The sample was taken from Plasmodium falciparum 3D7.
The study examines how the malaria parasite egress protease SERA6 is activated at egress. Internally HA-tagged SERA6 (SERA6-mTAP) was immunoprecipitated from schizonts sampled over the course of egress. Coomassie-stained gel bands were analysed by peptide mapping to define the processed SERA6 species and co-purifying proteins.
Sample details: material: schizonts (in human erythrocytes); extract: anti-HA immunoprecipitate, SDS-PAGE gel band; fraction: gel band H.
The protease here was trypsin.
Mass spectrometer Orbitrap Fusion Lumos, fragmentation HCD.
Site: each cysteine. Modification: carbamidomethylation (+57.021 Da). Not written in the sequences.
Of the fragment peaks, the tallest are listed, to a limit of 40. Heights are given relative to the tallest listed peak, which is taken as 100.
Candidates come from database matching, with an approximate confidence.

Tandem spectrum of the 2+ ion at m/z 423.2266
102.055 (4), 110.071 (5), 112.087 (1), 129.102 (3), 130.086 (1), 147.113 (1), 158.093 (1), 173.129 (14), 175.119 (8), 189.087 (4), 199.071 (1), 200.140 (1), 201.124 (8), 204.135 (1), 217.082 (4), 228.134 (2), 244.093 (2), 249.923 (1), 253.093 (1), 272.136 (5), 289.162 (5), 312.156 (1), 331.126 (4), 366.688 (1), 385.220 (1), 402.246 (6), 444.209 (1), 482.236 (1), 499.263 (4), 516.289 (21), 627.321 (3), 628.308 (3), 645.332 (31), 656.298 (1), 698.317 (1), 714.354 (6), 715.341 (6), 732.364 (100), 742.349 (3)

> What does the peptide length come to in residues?
It has 7 residues.

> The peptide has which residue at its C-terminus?
Arginine (R)

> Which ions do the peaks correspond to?
175.119 → y1+ +R
289.162 → y2+ +N
402.246 → y3+ +L
516.289 → y4+ +N
645.332 → y5+ +E
732.364 → y6+ +S
366.688 → y6++
201.124 → b2+ +IS
444.209 → b4+ +EN
158.093 → y1-NH3+
272.136 → y2-NH3+
385.220 → y3-NH3+
499.263 → y4-NH3+
627.321 → y5-H2O+
628.308 → y5-NH3+
714.354 → y6-H2O+
715.341 → y6-NH3+
312.156 → b3-H2O+
173.129 → a2+
189.087 → int SE-CO
199.071 → int SE-H2O
200.140 → int NL-CO
217.082 → int SE
228.134 → int NL
244.093 → int EN
331.126 → int SEN
102.055 → immonium E
112.087 → immonium R-NH3

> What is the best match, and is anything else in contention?
ISENLNR
Confidence: 99%
Close rivals: n/a